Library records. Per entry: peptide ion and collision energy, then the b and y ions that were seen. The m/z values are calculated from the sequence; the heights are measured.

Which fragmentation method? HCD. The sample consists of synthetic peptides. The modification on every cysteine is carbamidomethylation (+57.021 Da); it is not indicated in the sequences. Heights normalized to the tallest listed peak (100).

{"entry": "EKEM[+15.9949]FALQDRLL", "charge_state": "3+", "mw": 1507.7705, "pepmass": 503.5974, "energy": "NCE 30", "mzs": [132.102, 245.186, 258.145, 322.690, 341.149, 376.668, 379.232, 401.287, 516.314, 534.223, 632.803, 644.373, 681.291, 689.345, 690.371, 752.328, 757.457, 828.494, 865.412], "intensities": [5, 2, 3, 4, 3, 7, 5, 12, 47, 5, 4, 100, 9, 1, 2, 13, 59, 6, 3], "ion": ["y1", "y2", "b2", "y5^2", "b5^2", "b6^2", "y6^2", "y3", "y4", "b4", "b10^2", "y5", "b5", "b11^2", "y11^2", "b6", "y6", "y7", "b7"]}

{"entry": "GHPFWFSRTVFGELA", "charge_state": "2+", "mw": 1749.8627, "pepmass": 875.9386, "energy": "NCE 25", "mzs": [195.088, 203.139, 292.140, 439.209, 536.271, 608.307, 625.288, 681.841, 710.352, 772.357, 774.873, 778.898, 831.415, 892.489, 979.521, 1126.589, 1215.606, 1312.668, 1362.674, 1459.737, 1548.738, 1556.790], "intensities": [100, 9, 4, 7, 9, 4, 7, 15, 3, 3, 57, 37, 60, 3, 6, 13, 10, 12, 6, 7, 3, 74], "ion": ["b2", "y2", "b3", "b4", "y5", "b10^2", "b5", "b11^2", "b12^2", "b6", "b13^2", "y13^2", "b14^2", "y8", "y9", "y10", "b10", "y11", "b11", "y12", "b13", "y13"]}

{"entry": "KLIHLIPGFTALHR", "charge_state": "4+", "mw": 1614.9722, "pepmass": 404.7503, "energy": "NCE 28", "mzs": [156.593, 175.119, 213.135, 246.668, 248.653, 299.177, 300.168, 303.210, 312.178, 355.270, 359.752, 372.711, 401.222, 421.244, 425.262, 436.789, 449.748, 492.329, 496.299, 506.290, 510.324, 560.847, 597.347, 605.413, 718.497, 744.415, 801.437, 872.572, 898.489], "intensities": [5, 18, 5, 5, 5, 8, 25, 12, 31, 3, 11, 5, 10, 2, 36, 10, 100, 36, 38, 4, 5, 3, 30, 37, 15, 14, 32, 5, 3], "ion": ["y2^2", "y1", "y3^2", "b4^2", "y4^2", "y5^2", "y8^3", "b5^2", "y2", "b3", "b6^2", "y6^2", "y7^2", "y11^3", "y3", "b8^2", "y8^2", "b4", "y4", "y9^2", "b9^2", "b10^2", "y5", "b5", "b6", "y6", "y7", "b8", "y8"]}